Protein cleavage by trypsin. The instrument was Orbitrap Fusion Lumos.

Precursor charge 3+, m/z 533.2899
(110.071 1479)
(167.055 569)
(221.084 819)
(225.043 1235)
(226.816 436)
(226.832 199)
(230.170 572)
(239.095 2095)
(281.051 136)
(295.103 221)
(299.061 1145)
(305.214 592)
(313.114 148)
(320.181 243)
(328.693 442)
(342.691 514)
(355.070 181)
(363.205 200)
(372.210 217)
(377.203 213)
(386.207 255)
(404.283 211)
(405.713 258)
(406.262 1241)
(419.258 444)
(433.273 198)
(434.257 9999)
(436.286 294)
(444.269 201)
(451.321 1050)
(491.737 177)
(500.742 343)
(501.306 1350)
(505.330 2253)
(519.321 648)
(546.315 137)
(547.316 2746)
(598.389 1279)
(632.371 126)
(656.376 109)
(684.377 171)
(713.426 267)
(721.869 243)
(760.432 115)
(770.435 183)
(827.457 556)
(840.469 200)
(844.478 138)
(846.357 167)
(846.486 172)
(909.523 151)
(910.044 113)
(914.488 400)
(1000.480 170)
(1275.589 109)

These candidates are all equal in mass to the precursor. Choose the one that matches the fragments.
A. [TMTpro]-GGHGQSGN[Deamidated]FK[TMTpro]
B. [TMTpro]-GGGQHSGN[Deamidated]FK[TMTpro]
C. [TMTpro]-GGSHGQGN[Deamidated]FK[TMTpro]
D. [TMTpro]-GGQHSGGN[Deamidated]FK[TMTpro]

Answer: D
Series b and y, matched ions: 7 for A, 7 for B, 7 for C and 12 for D.

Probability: 99%
Peak annotations: 110.071 is immonium H, 305.214 is intact tag, 342.691 is b4²⁺, 377.203 is b5-H2O²⁺, 386.207 is b5²⁺, 405.713 is b6-H2O²⁺, 419.258 is b2, 451.321 is y1, 491.737 is b8-H2O²⁺, 500.742 is b8²⁺, 519.321 is a3, 547.316 is b3, 598.389 is y2, 656.376 is a4, 684.377 is b4, 770.435 is y4, 827.457 is y5, 914.488 is y6, 1000.480 is b8